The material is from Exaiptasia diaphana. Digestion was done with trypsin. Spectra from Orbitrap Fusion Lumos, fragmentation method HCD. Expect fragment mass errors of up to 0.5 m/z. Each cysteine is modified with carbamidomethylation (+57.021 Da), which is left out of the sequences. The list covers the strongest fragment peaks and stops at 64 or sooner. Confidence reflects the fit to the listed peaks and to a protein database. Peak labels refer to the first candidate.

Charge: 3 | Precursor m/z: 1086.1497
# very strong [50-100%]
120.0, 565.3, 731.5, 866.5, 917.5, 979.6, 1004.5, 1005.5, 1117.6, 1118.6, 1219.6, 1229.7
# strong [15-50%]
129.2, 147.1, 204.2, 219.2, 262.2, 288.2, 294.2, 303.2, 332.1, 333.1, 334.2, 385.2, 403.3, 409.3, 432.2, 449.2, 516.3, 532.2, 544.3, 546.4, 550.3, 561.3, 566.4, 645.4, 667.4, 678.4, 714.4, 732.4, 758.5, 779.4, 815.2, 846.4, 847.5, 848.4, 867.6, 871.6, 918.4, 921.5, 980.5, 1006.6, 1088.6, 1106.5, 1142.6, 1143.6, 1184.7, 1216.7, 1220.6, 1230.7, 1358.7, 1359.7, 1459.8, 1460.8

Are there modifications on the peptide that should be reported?
None to report.

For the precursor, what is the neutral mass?
3255.427 Da; that is (m/z − 1.00728) times 3.

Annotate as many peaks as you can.
147.1 [y1 +K]; 204.2 [y2 +G]; 303.2 [y3 +V]; 432.2 [y4 +E]; 546.4 [y5 +N]; 731.5 [y7 +GQ]; 846.4 [y8 +D]; 917.5 [y9 +A]; 1004.5 [y10 +S]; 1117.6 [y11 +L]; 1216.7 [y12 +V]; 544.3 [b5]; 1106.5 [b9]; 1219.6 [b10 +I]; 129.2 [y1-H2O]; 714.4 [y7-NH3]; 516.3 [a5]; 120.0 [F immonium]; 732.4 [y7 isotope]; 847.5 [y8 isotope]; 918.4 [y9 isotope]; 1005.5 [y10 isotope]; 1118.6 [y11 isotope]; 1220.6 [b10 isotope]

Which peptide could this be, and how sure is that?
* IEGPFCQCNICGDVEFNVLSADGQNEVGK, probability 0.99

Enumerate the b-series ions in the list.
b5, b9 and b10.

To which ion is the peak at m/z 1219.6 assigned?
The annotation at m/z 1219.6 is b10, which stands for the first 10 residues (IEGPFCQCNI), charge 1+.

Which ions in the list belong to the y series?
y1, y2, y3, y4, y5, y7, y8, y9, y10, y11 and y12.

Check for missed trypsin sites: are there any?
Count: 0.